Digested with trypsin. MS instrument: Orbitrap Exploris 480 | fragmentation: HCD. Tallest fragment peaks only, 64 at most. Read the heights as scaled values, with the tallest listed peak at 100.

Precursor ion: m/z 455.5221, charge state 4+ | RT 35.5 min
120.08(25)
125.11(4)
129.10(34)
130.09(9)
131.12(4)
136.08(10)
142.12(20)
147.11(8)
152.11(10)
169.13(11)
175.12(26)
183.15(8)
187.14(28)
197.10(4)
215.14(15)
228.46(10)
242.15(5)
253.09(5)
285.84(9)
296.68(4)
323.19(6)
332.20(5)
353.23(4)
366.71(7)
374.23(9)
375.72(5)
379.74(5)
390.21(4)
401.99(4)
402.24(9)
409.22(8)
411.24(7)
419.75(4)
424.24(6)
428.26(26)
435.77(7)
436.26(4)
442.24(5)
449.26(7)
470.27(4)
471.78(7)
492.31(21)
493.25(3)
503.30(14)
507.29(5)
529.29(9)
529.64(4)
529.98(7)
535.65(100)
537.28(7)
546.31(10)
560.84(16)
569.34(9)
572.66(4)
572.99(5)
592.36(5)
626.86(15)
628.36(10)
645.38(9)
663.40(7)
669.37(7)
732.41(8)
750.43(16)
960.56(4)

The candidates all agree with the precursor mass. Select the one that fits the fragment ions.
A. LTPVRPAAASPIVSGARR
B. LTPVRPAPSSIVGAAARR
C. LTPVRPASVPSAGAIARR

A

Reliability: 99%
Fragment annotation: 175.12 = y1, 187.14 = a2, 215.14 = b2, 285.84 = y8^3, 323.19 = y6^2, 353.23 = PVR internal, 379.74 = y7^2, 401.99 = y16^4, 419.75 = y8-NH3^2, 428.26 = y8^2, 470.27 = y14^3, 471.78 = y9^2, 503.30 = y15^3, 507.29 = y10^2, 529.29 = y5-NH3, 535.65 = y16^3, 546.31 = y5, 569.34 = y17^3, 592.36 = PVRPAA internal, 626.86 = y13^2, 628.36 = y6-NH3, 645.38 = y6